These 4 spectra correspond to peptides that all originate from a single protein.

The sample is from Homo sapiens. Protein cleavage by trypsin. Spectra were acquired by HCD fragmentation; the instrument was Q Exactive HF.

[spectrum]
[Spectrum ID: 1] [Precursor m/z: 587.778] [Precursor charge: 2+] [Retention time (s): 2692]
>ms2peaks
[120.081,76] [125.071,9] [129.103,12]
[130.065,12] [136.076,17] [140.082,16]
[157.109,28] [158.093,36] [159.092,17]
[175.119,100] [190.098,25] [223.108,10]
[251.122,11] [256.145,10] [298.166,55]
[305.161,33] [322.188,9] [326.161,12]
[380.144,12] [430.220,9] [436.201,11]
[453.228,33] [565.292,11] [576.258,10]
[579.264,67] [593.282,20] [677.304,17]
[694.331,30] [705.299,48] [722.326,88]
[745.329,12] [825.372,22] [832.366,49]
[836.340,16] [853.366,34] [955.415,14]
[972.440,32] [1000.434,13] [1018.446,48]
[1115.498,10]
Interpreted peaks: 175.119 (y1+), 322.188 (y2+), 453.228 (y3+), 745.329 (y5+), 832.366 (y6+), 1018.446 (y7+), 430.220 (b3+), 593.282 (b4+), 722.326 (b5+), 853.366 (b6+), 1000.434 (b7+), 157.109 (y1-H2O+), 158.093 (y1-NH3+), 305.161 (y2-NH3+), 436.201 (y3-NH3+), 326.161 (b2-NH3+), 576.258 (b4-NH3+), 705.299 (b5-NH3+), 836.340 (b6-NH3+), 565.292 (a4+), 694.331 (a5+), 825.372 (a6+), 972.440 (a7+), 579.264 (prec-NH3++), 380.144 (internal-SYE), 120.081 (imm(F)), 136.076 (imm(Y)), 159.092 (imm(W))
Proposed peptide: RWSYEMFR, high

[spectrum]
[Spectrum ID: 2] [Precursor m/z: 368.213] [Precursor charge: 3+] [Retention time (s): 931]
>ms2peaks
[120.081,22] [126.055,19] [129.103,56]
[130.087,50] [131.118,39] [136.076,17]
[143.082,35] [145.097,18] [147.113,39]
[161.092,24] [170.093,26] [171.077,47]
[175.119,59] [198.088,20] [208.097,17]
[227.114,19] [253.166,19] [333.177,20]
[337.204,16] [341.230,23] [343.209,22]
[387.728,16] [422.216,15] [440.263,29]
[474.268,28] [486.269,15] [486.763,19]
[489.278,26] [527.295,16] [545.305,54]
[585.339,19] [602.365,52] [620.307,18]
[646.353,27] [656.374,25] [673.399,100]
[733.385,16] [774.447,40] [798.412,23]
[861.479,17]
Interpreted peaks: 147.113 (y1+), 333.177 (y3+), 489.278 (y4+), 602.365 (y5+), 673.399 (y6+), 337.204 (y6++), 774.447 (y7+), 387.728 (y7++), 861.479 (y8+), 129.103 (y1-H2O+), 130.087 (y1-NH3+), 585.339 (y5-NH3+), 656.374 (y6-NH3+), 486.269 (y9-H2O++), 486.763 (y9-NH3++), 341.230 (internal-ALR)
Proposed peptide: IQSTALRGEK, high

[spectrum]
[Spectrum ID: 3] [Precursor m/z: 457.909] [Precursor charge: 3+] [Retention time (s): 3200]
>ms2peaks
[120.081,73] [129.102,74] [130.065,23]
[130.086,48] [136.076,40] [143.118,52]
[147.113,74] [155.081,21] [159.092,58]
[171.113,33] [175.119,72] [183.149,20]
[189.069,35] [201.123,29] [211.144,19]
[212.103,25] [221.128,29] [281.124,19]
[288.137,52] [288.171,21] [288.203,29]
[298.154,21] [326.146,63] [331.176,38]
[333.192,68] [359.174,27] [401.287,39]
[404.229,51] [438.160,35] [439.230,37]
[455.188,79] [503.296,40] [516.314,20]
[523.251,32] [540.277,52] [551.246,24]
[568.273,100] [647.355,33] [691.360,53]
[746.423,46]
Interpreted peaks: 147.113 (y1+), 333.192 (y2+), 404.229 (y3+), 503.296 (y4+), 691.360 (y6+), 211.144 (b2+), 439.230 (b5+), 568.273 (b6+), 129.102 (y1-H2O+), 130.086 (y1-NH3+), 551.246 (b6-NH3+), 183.149 (a2+), 540.277 (a6+), 212.103 (internal-PGG), 288.137 (internal-GMV), 326.146 (internal-PGGN), 359.174 (internal-GMVA), 455.188 (internal-PGGNE), 159.092 (imm(W))
Proposed peptide: LPGGNEIGMVAWK, high

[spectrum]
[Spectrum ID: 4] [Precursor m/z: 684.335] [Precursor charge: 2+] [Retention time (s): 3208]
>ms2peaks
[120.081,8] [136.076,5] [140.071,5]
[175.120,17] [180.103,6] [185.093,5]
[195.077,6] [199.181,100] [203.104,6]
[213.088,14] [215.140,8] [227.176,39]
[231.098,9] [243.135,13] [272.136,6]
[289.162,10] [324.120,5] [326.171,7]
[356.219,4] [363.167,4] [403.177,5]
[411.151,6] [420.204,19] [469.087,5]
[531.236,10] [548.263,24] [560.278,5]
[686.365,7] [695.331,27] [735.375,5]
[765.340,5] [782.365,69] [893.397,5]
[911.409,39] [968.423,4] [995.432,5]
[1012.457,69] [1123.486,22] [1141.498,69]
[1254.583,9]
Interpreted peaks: 175.120 (y1+), 289.162 (y2+), 420.204 (y3+), 548.263 (y4+), 695.331 (y5+), 782.365 (y6+), 911.409 (y7+), 1012.457 (y8+), 1141.498 (y9+), 1254.583 (y10+), 227.176 (b2+), 356.219 (b3+), 272.136 (y2-NH3+), 403.177 (y3-NH3+), 531.236 (y4-NH3+), 765.340 (y6-NH3+), 893.397 (y7-H2O+), 995.432 (y8-NH3+), 1123.486 (y9-H2O+), 199.181 (a2+), 203.104 (internal-ET-CO), 213.088 (internal-ET-H2O), 215.140 (internal-LE-CO), 231.098 (internal-ET), 243.135 (internal-LE), 363.167 (internal-SFQ), 120.081 (imm(F))
Proposed peptide: LLETESFQMNR, high

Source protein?
Acetyl-CoA carboxylase 1 (ACACA, Q13085).